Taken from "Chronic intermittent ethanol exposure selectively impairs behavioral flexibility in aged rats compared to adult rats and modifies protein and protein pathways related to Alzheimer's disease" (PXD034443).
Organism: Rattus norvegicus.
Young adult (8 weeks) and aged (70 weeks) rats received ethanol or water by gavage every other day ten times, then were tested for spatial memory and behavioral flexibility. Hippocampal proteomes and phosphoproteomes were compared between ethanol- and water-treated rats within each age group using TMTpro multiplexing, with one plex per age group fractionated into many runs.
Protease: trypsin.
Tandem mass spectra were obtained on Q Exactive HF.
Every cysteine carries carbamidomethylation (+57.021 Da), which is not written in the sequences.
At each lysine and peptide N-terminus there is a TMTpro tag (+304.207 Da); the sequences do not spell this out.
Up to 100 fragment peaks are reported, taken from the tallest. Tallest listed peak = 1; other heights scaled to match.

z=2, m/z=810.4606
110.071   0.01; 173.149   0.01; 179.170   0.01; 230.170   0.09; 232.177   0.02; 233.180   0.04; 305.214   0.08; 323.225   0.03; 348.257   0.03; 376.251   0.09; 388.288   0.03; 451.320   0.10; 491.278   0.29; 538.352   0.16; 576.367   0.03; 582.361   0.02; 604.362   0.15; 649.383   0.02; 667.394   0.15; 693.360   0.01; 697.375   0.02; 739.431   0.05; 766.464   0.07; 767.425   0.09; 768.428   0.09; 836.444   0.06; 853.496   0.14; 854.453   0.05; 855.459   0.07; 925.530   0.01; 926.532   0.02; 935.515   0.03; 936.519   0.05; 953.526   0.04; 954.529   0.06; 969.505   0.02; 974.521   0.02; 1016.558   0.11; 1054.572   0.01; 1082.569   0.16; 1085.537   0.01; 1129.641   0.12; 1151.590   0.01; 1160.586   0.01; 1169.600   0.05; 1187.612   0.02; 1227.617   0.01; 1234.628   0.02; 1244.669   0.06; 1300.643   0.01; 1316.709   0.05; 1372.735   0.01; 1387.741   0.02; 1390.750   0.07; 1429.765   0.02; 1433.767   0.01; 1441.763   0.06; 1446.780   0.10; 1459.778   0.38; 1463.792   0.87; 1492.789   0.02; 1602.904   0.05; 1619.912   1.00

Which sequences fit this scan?
ADLYSVESK
ID confidence: 99%

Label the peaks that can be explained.
305.214 cleaved tag, 348.257 a1, 376.251 b1, 451.320 y1, 491.278 b2, 538.352 y2, 576.367 a3, 604.362 b3, 649.383 y3-H2O, 667.394 y3, 739.431 a4, 766.464 y4, 767.425 b4, 836.444 b5-H2O, 853.496 y5, 854.453 b5, 925.530 a6, 935.515 b6-H2O, 953.526 b6, 1016.558 y6, 1054.572 a7, 1082.569 b7, 1129.641 y7, 1151.590 b8-H2O, 1169.600 b8, 1244.669 y8, 1619.912 prec

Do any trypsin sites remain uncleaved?
Missed sites: 0.

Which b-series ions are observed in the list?
b1, b2, b3, b4, b5, b6, b7 and b8.

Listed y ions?
y1, y2, y3, y4, y5, y6, y7 and y8.

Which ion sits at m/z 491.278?
The peak at m/z 491.278 belongs to b2, i.e. the first 2 residues (AD), charge 1+.